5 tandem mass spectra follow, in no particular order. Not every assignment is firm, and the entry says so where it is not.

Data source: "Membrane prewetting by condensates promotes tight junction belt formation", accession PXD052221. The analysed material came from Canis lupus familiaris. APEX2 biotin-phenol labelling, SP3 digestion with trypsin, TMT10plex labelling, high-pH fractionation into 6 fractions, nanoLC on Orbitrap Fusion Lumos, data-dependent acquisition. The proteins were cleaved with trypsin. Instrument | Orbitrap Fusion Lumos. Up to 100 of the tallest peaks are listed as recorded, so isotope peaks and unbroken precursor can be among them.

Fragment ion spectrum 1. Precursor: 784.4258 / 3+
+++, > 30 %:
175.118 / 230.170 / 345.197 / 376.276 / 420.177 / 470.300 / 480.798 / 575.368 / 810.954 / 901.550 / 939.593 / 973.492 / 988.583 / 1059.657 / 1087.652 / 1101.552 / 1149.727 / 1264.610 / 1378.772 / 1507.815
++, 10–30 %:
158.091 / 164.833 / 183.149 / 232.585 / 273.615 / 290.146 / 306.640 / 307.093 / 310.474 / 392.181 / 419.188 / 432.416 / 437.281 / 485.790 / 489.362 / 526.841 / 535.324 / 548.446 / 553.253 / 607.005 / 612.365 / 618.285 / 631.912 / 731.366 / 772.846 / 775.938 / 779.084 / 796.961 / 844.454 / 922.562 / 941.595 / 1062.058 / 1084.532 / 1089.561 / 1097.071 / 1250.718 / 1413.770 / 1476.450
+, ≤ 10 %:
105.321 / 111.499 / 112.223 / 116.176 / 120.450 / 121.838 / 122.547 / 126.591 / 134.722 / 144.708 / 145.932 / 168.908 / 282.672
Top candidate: no reliable match

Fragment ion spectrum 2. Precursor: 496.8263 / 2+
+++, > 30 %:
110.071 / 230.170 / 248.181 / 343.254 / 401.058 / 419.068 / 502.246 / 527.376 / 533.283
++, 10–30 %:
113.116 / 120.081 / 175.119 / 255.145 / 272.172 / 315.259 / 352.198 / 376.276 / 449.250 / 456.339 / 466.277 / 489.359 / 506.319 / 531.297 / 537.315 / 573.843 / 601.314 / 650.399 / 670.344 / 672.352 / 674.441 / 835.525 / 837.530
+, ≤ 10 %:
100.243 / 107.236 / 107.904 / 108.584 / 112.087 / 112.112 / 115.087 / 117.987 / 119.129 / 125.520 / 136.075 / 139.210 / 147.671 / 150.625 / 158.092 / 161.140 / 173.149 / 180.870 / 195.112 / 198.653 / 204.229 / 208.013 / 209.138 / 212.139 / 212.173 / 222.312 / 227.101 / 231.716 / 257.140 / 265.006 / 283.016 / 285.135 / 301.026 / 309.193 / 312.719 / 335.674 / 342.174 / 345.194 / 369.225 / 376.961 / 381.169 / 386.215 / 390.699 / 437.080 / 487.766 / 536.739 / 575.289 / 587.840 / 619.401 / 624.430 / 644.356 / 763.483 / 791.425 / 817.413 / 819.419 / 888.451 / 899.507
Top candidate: (+229.16)-LLAPPPR, 0.90
Molecular formula: C44[13C]4H82N11[15N]O10
Labelled peaks: 112.087 imm R-NH3, 158.092 y1-NH3, 175.119 y1, 230.170 whole tag, 255.145 y2-NH3, 272.172 y2, 315.259 a1, 343.254 b1, 352.198 y3-NH3, 369.225 y3, 449.250 y4-NH3, 456.339 b2, 466.277 y4, 527.376 b3, 537.315 y5, 624.430 b4, 650.399 y6

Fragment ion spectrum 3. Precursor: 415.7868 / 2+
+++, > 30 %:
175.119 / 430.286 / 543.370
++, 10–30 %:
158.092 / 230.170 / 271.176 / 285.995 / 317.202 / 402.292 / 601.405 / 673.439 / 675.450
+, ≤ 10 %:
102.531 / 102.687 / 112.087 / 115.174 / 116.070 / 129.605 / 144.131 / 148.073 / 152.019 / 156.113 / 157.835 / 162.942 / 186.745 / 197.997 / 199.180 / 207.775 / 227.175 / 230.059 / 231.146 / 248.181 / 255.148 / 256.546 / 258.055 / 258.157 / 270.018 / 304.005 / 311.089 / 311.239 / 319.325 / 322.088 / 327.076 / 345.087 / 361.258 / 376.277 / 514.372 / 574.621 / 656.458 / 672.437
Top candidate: no reliable match

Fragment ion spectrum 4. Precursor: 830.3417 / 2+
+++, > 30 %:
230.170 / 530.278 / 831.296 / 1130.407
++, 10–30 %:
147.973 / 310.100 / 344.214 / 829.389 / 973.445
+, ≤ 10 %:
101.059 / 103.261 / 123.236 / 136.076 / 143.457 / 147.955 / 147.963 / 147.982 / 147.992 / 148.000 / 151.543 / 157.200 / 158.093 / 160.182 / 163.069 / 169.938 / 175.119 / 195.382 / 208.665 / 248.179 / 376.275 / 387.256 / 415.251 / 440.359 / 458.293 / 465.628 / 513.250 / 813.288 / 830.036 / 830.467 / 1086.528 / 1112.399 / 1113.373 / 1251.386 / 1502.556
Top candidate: none found

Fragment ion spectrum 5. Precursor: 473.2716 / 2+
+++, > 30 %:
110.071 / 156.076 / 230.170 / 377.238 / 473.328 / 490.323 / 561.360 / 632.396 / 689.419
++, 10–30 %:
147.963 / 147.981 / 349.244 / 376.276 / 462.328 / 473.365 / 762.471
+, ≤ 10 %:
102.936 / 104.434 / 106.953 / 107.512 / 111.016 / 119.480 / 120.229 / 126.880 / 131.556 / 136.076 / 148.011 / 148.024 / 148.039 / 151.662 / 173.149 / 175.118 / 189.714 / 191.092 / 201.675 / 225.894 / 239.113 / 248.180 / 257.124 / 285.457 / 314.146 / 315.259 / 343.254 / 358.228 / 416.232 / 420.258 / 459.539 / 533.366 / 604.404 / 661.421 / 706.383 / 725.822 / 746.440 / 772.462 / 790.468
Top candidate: no peptide assigned